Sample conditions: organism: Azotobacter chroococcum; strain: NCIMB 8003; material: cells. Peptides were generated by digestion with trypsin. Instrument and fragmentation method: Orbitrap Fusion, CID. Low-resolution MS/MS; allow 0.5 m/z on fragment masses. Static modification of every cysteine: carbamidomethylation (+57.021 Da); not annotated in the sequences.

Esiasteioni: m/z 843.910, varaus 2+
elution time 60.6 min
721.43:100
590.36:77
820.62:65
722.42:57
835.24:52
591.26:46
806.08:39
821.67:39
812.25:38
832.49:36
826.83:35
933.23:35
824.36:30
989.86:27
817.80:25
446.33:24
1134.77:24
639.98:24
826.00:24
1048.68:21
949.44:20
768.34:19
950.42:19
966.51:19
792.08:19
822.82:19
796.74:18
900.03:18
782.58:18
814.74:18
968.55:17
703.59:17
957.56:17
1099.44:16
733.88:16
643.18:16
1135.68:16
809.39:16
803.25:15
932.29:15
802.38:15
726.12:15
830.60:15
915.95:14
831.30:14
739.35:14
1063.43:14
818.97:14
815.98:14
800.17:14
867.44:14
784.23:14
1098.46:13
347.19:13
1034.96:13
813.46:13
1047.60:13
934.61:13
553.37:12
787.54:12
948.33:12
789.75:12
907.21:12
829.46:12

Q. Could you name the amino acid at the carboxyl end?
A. Arginine (R)

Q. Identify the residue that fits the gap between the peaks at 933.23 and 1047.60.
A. Delta = 114.37; match: asparagine (N) (residue mass 114.04).

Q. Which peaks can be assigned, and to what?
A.
347.19: y3
446.33: y4
590.36: y6
721.43: y7
820.62: y8
933.23: y9
1047.60: y10
1134.77: y11
553.37: b5
867.44: b8
966.51: b9
949.44: b9-17
835.24: prec-18^2
722.42: y7 iso1
821.67: y8 iso1
1135.68: y11 iso1

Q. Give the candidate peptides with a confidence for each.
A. GM[Oxidation]SNFSNLVMGSVATR (confidence 0.99)

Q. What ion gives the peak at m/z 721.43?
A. The ion y7 accounts for m/z 721.43: the last 7 residues (MGSVATR), charge 1+.

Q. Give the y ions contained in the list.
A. y3, y4, y6, y7, y8, y9, y10 and y11.

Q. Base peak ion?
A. m/z 721.43 is due to y7, that is, the last 7 residues (MGSVATR), charge 1+.

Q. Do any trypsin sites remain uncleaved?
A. No missed cleavages.